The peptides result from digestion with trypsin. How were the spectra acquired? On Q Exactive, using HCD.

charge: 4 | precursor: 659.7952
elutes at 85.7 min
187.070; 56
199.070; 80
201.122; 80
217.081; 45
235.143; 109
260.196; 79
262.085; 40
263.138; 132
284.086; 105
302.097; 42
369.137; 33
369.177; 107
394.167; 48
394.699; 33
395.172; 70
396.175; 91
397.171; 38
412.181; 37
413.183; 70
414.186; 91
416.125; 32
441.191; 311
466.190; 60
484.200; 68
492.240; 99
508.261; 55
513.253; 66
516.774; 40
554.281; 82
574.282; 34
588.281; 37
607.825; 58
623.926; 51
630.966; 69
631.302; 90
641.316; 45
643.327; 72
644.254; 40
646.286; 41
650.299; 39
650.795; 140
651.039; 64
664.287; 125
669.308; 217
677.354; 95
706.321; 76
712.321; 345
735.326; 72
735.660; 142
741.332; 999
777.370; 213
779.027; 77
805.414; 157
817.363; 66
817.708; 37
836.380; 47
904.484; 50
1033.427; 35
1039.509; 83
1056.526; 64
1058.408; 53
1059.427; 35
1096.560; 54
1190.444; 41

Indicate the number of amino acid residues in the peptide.
Number of residues: 22.

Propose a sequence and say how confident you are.
EGDLSEDQSRDEQDQVQK[Carbamidomethyl]TTDR, probability 90%

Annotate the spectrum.
- 741.332: y_18+++
- 712.321: y_17+++
- 669.308: y_16+++
- 805.414: y_6
- 284.086: b_3-H2O
- 492.240: y_4
- 677.354: y_5
- 631.302: y_15+++ 13C
- 201.122: internal LS
- 199.070: internal SE-H2O
- 779.027: y_19+++
- 630.966: y_15+++
- 484.200: b_5-H2O
- 817.363: y_20+++
- 187.070: b_2
- 508.261: y_8-NH3++
- 904.484: y_7
- 836.380: y_21+++
- 217.081: internal SE
- 302.097: b_3
- 516.774: y_8++
- 397.171: b_4-H2O
- 588.281: y_14+++
- 574.282: y_9++
- 394.699: y_6-NH3++

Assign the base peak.
Identity of m/z 741.332: y_18+++ - the last 18 residues (SEDQSRDEQDQVQKTTDR), charge 3+.

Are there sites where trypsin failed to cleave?
1, located after R10.